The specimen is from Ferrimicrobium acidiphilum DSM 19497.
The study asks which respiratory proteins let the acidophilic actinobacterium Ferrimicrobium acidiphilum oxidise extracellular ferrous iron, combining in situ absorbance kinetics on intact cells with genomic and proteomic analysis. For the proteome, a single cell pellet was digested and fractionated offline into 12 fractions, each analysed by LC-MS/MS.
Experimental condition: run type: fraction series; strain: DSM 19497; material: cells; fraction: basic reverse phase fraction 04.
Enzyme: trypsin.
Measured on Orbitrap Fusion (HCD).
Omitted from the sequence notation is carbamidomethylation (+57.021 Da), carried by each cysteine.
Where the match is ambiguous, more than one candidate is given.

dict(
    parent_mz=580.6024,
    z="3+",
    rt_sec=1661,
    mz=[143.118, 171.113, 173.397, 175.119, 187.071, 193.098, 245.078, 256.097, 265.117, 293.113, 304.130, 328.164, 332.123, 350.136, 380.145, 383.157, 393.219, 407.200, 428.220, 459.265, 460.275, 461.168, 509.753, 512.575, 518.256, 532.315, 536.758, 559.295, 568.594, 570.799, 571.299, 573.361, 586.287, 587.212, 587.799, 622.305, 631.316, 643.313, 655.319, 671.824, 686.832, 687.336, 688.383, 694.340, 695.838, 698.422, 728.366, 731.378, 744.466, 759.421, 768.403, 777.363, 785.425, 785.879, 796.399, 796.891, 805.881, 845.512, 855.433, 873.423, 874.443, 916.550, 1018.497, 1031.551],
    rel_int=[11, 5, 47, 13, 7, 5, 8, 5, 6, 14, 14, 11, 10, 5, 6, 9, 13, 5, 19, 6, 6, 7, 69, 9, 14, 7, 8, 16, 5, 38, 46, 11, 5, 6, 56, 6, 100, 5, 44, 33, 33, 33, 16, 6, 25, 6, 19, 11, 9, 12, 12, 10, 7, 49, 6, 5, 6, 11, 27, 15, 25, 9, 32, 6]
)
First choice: EGYQ[Deamidated]SGVYSIHEVDR
How sure: 99%
Alternatives: none found
Mods: deamidation on Q4
Elemental formula: C75H110N20O28
Precursor mass error: +3.2 ppm
Share of listed intensity explained: 53%
Bonds covered: 12 of 14
Protein: Long-chain-fatty-acid--CoA ligase (FEAC_23600, A0A0D8FRX7)
Protein's organism: Ferrimicrobium acidiphilum
Observed mass: 1738.785 Da
Assigned peaks: y1 (175.119); b2 (187.071); int. YQ[Deamidated]-CO (265.117); int. YQ[Deamidated] (293.113); y5++ (328.164); b3-H2O (332.123); b3 (350.136); int. YQ[Deamidated]S (380.145); y7++ (428.220); b4-H2O (461.168); y8++ (509.753); y4 (518.256); y9++ (559.295); y10++ (587.799); y11-H2O++ (622.305); y11++ (631.316); y5 (655.319); y12-H2O++ (686.832); y12-H2O++ 13C (687.336); y12++ (695.838); y6 (768.403); y13++ (777.363); y14++ (805.881); y7 (855.433); y8 (1018.497)